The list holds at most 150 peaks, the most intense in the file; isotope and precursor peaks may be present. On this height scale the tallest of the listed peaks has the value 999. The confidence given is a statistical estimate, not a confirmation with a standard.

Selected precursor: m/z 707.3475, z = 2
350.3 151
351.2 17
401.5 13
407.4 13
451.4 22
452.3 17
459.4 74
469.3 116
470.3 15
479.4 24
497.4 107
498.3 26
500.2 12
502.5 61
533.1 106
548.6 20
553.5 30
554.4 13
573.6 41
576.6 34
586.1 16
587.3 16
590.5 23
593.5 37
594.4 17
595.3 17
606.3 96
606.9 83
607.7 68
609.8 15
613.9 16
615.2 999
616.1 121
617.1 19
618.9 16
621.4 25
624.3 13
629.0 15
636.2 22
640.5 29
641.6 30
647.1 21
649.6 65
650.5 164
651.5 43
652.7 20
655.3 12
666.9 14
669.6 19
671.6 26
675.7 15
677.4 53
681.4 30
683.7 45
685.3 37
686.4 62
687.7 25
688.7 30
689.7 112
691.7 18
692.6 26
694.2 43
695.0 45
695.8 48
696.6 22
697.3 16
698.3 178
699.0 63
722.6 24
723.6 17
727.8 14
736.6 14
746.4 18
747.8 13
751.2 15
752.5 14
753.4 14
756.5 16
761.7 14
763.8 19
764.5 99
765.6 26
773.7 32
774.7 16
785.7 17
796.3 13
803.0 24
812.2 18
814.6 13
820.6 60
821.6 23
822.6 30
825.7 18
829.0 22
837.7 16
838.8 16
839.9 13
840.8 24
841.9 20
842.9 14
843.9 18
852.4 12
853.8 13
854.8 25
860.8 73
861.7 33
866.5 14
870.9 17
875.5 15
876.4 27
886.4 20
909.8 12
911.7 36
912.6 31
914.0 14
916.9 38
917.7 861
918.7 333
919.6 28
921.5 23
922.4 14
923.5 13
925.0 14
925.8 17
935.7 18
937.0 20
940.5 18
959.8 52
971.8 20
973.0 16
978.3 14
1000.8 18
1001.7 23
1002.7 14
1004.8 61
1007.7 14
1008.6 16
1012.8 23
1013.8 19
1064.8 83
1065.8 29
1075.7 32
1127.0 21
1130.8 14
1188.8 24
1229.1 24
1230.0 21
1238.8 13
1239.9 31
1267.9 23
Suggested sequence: SDFFPGLGWM(ox)LK 99%
Modifications: oxidation on M10; Molecular formula: C68H96N14O17S; Theoretical neutral mass: 1412.6799 Da; Explained intensity: 37%; Cleavages seen: 7 of 11; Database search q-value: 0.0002; From protein: Alpha-1,3-mannosyl-glycoprotein 2-beta-N-acetylglucosaminyltransferase (GntI, D8S8W9); Protein's organism: Selaginella moellendorffii; Measured neutral mass: 1412.680 Da
Fragment annotation: {"917.7": "y8", "918.7": "y8 13C", "698.3": "p-H2O++", "650.5": "y5", "350.3": "b3", "469.3": "a4", "497.4": "b4", "533.1": "y9++", "764.5": "b7", "606.3": "y10++", "1064.8": "y9", "820.6": "y7", "651.5": "b6", "593.5": "y4", "1065.8": "y9 13C", "765.6": "b7 13C", "498.3": "b4 13C", "479.4": "b4-H2O", "351.2": "b3 13C"}

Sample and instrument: Sample: Selaginella moellendorffii. Conditions of this sample: run type: fraction series; material: green tissue; extract: native protein extract, size exclusion chromatography; fraction: SEC fraction 04. enzyme=trypsin. The instrument in this experiment was Orbitrap Fusion Lumos. Fragment tolerance: 0.5 m/z.